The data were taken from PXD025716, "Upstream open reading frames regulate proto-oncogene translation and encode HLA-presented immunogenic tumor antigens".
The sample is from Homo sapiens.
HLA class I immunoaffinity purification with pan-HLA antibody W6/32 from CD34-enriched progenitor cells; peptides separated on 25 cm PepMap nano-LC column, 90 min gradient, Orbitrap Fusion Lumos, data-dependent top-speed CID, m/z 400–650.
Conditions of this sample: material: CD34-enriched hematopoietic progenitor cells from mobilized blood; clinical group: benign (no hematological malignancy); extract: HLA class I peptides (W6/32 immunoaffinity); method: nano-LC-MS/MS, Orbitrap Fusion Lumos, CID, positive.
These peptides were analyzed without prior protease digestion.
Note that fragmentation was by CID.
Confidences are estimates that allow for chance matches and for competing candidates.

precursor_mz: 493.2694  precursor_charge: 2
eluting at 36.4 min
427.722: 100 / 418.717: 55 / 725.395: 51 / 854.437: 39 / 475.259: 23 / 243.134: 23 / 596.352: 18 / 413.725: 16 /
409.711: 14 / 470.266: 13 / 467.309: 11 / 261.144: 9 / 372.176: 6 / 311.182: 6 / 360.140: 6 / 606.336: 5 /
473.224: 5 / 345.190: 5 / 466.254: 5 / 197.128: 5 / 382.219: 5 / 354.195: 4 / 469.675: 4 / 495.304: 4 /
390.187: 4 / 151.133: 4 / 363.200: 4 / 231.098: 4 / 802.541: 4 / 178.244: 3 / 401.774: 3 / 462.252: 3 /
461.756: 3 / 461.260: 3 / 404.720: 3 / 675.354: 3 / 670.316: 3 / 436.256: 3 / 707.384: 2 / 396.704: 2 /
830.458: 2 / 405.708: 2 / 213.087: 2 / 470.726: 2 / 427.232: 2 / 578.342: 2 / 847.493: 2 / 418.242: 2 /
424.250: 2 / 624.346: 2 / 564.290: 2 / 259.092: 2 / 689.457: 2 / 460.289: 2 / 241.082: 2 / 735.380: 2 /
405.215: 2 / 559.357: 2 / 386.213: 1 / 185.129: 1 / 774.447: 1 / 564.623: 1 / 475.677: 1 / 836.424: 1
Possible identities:
- GPRALTEEL [0.99]
Elemental formula: C42H72N12O15 | Theoretical neutral mass: 984.5240 Da | Error: +0.2 ppm | Intensity explained: 70% | Backbone bonds with an ion: 6 of 8 | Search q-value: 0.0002 | Precursor neutral mass: 984.524 Da | Stretches of unproven order: G1-R3
Explained peaks:
mz,ion
261.14,y2
390.19,y3
675.35,y6
311.18,b3
382.22,b4
495.30,b5
596.35,b6
725.40,b7
363.20,b7(2+)
854.44,b8
427.72,b8(2+)
243.13,y2-H2O
372.18,y3-H2O
473.22,y4-H2O
578.34,b6-H2O
707.38,b7-H2O
354.20,b7-H2O(2+)
836.42,b8-H2O
418.72,b8-H2O(2+)
467.31,a5
185.13,AL internal
213.09,TE-H2O internal
231.10,TE internal
241.08,EE-H2O internal
259.09,EE internal
360.14,TEE internal